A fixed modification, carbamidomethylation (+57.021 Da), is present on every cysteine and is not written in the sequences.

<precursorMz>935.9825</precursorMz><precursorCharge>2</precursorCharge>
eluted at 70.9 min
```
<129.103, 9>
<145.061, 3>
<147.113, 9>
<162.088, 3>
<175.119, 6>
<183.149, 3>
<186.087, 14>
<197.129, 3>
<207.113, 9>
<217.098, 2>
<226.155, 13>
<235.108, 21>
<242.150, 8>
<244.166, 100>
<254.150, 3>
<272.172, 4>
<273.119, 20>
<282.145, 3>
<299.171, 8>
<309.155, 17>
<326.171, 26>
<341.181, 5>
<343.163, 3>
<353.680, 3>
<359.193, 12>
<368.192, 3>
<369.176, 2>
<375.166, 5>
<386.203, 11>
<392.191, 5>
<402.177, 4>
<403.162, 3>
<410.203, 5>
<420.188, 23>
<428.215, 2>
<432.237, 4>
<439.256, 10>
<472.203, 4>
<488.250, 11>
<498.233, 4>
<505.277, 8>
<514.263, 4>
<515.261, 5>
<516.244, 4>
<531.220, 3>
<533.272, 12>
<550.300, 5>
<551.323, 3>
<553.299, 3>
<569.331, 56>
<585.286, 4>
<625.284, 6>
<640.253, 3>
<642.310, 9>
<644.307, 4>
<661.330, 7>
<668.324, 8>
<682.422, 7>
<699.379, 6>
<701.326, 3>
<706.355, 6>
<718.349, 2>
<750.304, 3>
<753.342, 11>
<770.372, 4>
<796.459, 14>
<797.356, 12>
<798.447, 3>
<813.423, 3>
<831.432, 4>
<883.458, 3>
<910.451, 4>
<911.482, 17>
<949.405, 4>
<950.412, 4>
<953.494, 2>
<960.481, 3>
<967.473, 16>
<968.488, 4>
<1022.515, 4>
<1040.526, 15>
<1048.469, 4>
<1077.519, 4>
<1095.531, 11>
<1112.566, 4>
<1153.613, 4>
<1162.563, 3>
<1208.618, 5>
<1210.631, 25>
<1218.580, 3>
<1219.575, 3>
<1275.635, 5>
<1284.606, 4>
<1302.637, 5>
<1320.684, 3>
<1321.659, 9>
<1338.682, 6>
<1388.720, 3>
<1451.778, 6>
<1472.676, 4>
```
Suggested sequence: FSGQLQGLEDNLPIDPK
Posterior probability: 99%
Also possible: nothing close
PTMs: none
Theoretical neutral mass: 1869.9472 Da
Precursor mass error: +1.7 ppm
Matched intensity: 67%
Bonds covered: 12 of 16
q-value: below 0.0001
Source protein: DNA mismatch repair protein MutT (HNV28_35790, A0A7Y4IQN6)
Residues: 276-292
Taxon: Myxococcus xanthus
Neutral mass: 1869.950 Da
Fragment assignments: 244.166 y2, 569.331 y5, 326.171 PID internal, 1210.631 y11, 420.188 b4, 235.108 b2, 273.119 SGQ internal, 911.482 y8, 1040.526 y9, 796.459 y7, 186.087 GQ internal, 226.155 y2-H2O, 359.193 y3, 533.272 b5, 386.203 SGQL internal, 439.256 LPID internal, 129.103 y1-H2O, 1321.659 y12-NH3, 207.113 a2, 147.113 y1, 505.277 a5, 242.150 QL internal, 299.171 GQL internal, 661.330 b6, 1338.682 y12, 1451.778 y13, 1302.637 b12, 341.181 y3-H2O, 515.261 b5-H2O, 392.191 a4, 1153.613 y10, 516.244 b5-NH3, 644.307 b6-NH3, 831.432 b8, 402.177 b4-H2O, 472.203 LEDN internal, 1022.515 y9-H2O, 960.481 b9, 1320.684 y12-H2O, 551.323 y5-H2O, 701.326 b7-NH3, 343.163 DNL internal, 813.423 b8-H2O, 145.061 SG internal, 403.162 b4-NH3, 718.349 b7, 428.215 QGLE internal, 217.098 b2-H2O
Probably mixed in: DFTDRDAQVLGLSTDSEFVHHAWR/3 at m/z 934.78, with 175.119 y1, 432.237 y3, 706.355 y5, 750.304 b6, 949.405 b8, 1048.469 b9, 1218.580 b11

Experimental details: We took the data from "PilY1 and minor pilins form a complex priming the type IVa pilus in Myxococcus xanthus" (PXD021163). Derived from Myxococcus xanthus DK 1622. Recorded for this sample: strain: DK1622 derivative. The protease used was trypsin. These spectra were measured on Q Exactive.